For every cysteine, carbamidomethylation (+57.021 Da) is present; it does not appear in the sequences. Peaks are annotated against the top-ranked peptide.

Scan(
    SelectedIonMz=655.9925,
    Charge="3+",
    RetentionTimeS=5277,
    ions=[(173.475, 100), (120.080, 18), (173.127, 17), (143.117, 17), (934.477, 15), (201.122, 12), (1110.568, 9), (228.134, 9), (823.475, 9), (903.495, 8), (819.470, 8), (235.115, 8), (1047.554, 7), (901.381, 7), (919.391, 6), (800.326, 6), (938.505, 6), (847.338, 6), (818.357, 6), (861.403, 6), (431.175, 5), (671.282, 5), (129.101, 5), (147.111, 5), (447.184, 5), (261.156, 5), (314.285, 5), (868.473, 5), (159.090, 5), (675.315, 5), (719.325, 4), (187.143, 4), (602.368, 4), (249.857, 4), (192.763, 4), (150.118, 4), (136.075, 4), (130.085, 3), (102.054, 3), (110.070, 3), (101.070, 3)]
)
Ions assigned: 147.11 (y1+ +K), 187.14 (y3++ +LI), 819.47 (y7+), 934.48 (y8+ +D), 235.12 (b2+ +HP), 671.28 (b6+), 818.36 (b7+ +F), 919.39 (b8+ +T), 129.10 (y1-H2O+), 130.09 (y1-NH3+), 800.33 (b7-H2O+), 901.38 (b8-H2O+), 431.18 (internal LDSD), 447.18 (internal PSFD), 110.07 (Imm-H), 120.08 (Imm-F)
Top candidate: HPSFDSFTLDSDIMLIK
Estimated probability: 99%
Lower-ranked matches: none
Precursor mass error: +0.2 ppm; Intensity explained: 30%; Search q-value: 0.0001; Species: Labeo rohita; Observed mass: 1964.956 Da

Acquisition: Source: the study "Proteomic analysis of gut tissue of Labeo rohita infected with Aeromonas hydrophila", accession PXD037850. The sample comes from Labeo rohita. Recorded for this sample: material: intestine tissue; treatment: vehicle (PBS injection); time: 48 hours post infection. For digestion, trypsin was used. Mass spectrometer Orbitrap Fusion, fragmentation HCD.